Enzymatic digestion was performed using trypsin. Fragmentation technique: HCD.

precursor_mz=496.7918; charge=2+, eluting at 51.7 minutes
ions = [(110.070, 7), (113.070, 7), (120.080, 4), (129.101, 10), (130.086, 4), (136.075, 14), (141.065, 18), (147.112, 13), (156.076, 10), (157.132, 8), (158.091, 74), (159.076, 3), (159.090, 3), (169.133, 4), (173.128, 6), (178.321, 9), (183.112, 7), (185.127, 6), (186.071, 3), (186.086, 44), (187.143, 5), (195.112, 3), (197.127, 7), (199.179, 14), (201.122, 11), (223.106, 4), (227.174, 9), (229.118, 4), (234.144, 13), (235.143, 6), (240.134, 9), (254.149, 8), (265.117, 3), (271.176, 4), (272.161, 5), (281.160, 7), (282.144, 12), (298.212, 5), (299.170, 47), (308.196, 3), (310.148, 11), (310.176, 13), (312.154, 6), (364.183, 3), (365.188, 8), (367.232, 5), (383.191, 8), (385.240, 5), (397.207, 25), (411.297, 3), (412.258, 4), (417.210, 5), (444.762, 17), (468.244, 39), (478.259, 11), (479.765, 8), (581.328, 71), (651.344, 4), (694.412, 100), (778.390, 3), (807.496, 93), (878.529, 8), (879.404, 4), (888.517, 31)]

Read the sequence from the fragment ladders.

Since the precursor at m/z 496.7918 has charge 2+, its neutral mass is 991.569 Da.

y ladder as read from the C-terminus, with water plus a proton (19.018) as the base:
y1 147.112: +128.094 = K
y2 310.176: +163.064 = Y
y3 397.207: +87.031 = S
y4 468.244: +71.037 = A
y5 581.328: +113.084 = L/I
y6 694.412: +113.084 = L/I
y7 807.496: +113.084 = L/I
y8 878.529: +71.033 = A
Taking the last y ion from MH+ leaves 114.05 = N

From the N-terminus, the b series, with one proton (1.007) as its origin:
b2 186.086: +185.079 = a gap that could be A + N, or G + Q
b3 299.170: +113.084 = L/I
b4 412.258: +113.088 = L/I

Result: NALILASYK, 991.570 Da (calculated). The mass differences alone cannot distinguish L from I.

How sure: 99%
Explained peaks:
- y1, 147.112
- y2, 310.176
- y3, 397.207
- y4, 468.244
- y5, 581.328
- y6, 694.412
- y7, 807.496
- y8, 878.529
- b2, 186.086
- b3, 299.170
- b4, 412.258
- y1-H2O, 129.101
- y1-NH3, 130.086
- b3-H2O, 281.160
- b3-NH3, 282.144
- a2, 158.091
- a3, 271.176
- int. AS-H2O, 141.065
- int. AL-CO, 157.132
- int. AS, 159.076
- int. AL, 185.127
- int. LI-CO, 199.179
- int. LI, 227.174
- int. LAS-H2O, 254.149
- int. LAS, 272.161
- int. ALI, 298.212
- int. ILAS, 385.240
- int. ALIL, 411.297
- Imm-Y, 136.075